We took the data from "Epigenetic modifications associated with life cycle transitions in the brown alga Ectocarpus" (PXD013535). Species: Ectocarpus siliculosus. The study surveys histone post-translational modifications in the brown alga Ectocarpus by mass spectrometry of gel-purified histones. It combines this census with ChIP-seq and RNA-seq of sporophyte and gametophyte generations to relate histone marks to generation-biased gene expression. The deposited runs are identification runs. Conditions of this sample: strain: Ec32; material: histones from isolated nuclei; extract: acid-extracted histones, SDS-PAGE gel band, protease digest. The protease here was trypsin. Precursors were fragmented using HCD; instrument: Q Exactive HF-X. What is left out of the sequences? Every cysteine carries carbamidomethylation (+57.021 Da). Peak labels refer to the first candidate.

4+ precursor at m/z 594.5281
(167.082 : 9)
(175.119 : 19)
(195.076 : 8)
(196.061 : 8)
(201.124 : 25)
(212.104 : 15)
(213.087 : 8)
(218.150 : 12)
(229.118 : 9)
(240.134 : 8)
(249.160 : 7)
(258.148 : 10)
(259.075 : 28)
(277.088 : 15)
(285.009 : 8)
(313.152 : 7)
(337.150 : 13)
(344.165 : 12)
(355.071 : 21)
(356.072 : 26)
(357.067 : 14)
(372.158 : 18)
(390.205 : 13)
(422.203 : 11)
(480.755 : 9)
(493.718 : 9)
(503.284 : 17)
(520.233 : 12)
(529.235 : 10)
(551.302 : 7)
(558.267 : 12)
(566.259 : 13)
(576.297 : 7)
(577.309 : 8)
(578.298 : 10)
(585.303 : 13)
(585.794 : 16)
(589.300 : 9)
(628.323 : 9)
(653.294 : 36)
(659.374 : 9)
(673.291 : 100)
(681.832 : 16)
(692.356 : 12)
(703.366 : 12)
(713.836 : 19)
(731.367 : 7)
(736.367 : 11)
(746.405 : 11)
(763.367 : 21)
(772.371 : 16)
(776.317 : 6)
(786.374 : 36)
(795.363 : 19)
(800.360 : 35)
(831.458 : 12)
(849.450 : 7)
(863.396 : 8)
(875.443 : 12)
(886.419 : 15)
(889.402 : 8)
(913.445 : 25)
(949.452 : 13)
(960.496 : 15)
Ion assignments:
390.205: y3 +NEK
503.284: y4 +I
659.374: y6 +GV
746.405: y7 +S
875.443: y8 +E
713.836: y12++
795.363: y13++ +Y
558.267: b5
673.291: b6 +D
337.150: b6++
786.374: b7 +L
949.452: b8 +Y
258.148: y2-H2O
681.832: y12-CH4SO++
763.367: y13-CH4SO++
Suggested sequence: TREGNDLYM(ox)EM(ox)KESGVINEK - 0.90
Molecular formula: C97H159N27O38S2 | Mass error: +2.2 ppm | Share of listed intensity explained: 33% | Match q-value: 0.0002 | Protein match: ATP synthase subunit beta, chloroplastic (atpB, D1J7B4) | Protein positions: 195-214 | Taxon: Ectocarpus siliculosus | Order taken from the database: T1-N5, M9-K12, G15-V16, N18-K20